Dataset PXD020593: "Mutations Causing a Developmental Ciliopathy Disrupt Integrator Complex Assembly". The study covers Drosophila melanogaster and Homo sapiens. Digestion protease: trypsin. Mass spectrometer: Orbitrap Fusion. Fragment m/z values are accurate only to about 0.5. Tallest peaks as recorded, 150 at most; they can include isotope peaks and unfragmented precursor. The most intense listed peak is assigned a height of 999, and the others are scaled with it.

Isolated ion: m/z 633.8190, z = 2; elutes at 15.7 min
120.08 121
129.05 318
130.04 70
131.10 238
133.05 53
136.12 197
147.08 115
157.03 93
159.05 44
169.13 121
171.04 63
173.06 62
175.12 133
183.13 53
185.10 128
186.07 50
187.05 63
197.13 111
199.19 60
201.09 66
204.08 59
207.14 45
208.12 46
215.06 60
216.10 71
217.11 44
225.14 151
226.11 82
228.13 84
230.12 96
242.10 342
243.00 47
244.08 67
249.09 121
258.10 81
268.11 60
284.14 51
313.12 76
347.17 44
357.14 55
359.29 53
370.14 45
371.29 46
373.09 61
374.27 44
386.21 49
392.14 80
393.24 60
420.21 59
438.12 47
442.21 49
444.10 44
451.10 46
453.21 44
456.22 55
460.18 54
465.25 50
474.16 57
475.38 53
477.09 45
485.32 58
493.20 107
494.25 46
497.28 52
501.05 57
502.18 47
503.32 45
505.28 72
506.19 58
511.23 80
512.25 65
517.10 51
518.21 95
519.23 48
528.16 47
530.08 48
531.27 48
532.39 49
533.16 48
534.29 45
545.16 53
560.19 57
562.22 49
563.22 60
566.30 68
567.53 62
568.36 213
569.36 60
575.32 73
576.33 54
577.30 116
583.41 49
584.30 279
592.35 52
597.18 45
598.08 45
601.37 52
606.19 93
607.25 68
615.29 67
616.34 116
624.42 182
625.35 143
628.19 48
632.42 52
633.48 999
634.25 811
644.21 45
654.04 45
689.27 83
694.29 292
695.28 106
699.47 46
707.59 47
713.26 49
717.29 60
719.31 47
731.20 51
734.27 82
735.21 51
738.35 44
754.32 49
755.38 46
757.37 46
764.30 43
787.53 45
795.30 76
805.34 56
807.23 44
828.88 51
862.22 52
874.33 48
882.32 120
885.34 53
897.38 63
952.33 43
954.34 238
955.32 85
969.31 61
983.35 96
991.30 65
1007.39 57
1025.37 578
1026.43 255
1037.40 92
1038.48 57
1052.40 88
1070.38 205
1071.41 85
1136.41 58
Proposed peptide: VPSTSTPSFSTR 0.99
Mods: none | Chemical formula: C54H87N15O20 | Calculated mass: 1265.6252 Da | Share of listed intensity explained: 17% | Bond coverage: 10 of 11 | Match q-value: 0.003 | Species: Drosophila melanogaster | Precursor neutral mass: 1265.623 Da | Order taken from the database: F9-S10
Peaks accounted for:
mz,ion
694.29,y6
584.30,y11++
1070.38,y10
624.42,prec-H2O++
175.12,y1
120.08,F immonium
169.13,a2
882.32,y8
197.13,b2
695.28,y6 iso1
983.35,y9
157.03,y1-H2O
1071.41,y10 iso1
795.30,y7
991.30,b10
357.14,a4
284.14,b3
757.37,b8
597.18,y5
444.10,a5